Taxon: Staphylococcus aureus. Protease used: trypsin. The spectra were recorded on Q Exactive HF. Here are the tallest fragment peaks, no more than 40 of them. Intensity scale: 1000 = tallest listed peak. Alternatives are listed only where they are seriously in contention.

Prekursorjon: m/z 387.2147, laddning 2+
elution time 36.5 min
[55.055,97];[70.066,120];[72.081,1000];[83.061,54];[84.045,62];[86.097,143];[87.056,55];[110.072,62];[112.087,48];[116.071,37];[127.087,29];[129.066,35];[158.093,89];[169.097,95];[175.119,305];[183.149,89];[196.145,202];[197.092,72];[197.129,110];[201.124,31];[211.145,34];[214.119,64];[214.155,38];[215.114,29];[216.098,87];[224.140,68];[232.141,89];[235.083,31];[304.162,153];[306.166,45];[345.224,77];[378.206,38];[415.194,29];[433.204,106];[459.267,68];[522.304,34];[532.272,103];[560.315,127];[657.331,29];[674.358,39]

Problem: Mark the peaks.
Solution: 175.12 (y1); 232.14 (y2); 345.22 (y3); 459.27 (y4); 560.32 (y5); 674.36 (y6); 214.12 (b2); 158.09 (y1-NH3); 215.11 (y2-NH3); 657.33 (y6-NH3); 197.09 (b2-NH3); 216.10 (int. NT); 72.08 (immonium V); 86.10 (immonium L/I); 87.06 (immonium N); 112.09 (immonium R-NH3)

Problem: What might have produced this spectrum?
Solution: VNTNLGR (good, 90%)

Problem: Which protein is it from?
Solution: Transaldolase (GAY51_06155, A0A6A9GXM1), residues 206 to 212 (other genes whose proteins hold it: 4).

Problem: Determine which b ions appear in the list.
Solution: b2.

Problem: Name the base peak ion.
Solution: The ion immonium V gives the peak at m/z 72.081; it corresponds to the immonium ion of valine.

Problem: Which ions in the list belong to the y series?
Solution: y1, y2, y3, y4, y5 and y6.